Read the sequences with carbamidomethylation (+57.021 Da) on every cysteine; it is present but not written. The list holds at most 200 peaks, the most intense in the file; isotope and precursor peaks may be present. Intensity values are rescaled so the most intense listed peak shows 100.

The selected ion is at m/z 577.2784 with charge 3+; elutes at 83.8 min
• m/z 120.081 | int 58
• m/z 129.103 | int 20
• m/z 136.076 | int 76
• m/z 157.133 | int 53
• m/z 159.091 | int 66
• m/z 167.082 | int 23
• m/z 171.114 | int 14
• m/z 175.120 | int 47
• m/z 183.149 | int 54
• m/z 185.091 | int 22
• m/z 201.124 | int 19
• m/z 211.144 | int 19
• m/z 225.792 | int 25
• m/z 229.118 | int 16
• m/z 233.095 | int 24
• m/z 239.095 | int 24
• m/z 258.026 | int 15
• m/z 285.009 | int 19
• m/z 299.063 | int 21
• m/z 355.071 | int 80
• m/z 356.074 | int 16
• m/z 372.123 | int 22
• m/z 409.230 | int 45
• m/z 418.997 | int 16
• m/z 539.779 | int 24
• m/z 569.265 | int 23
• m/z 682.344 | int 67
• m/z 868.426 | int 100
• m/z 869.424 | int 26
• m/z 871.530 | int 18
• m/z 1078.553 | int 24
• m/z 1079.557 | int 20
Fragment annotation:
m/z 136.076: imm Y
m/z 159.091: imm W
m/z 175.120: y(1)
m/z 183.149: PL-CO internal
m/z 201.124: EV-CO internal
m/z 211.144: PL internal
m/z 229.118: EV internal
m/z 233.095: a(2)
m/z 372.123: b(3)-H2O
m/z 409.230: y(3)
m/z 539.779: y(8)++
m/z 569.265: y(4)
m/z 682.344: y(5)
m/z 868.426: y(6)
m/z 869.424: y(6) 13C
m/z 1078.553: y(8)
m/z 1079.557: y(8) 13C
Rank 1: EMEVYPLWLCPHR
Conf.: toss-up, 50%
Other possibilities: EMEVYPIWLCPHR, toss-up, 50%
Mass alone cannot separate the I and L versions.
Precursor neutral mass: 1728.813 Da

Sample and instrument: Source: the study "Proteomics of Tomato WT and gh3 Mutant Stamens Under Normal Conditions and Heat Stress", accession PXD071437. The biological material was derived from Solanum lycopersicum. Conditions of this sample: strain: Micro-Tom; material: stamens from 10 mm floral buds. Digest: trypsin. The mass spectrometer used for acquisition was Q Exactive.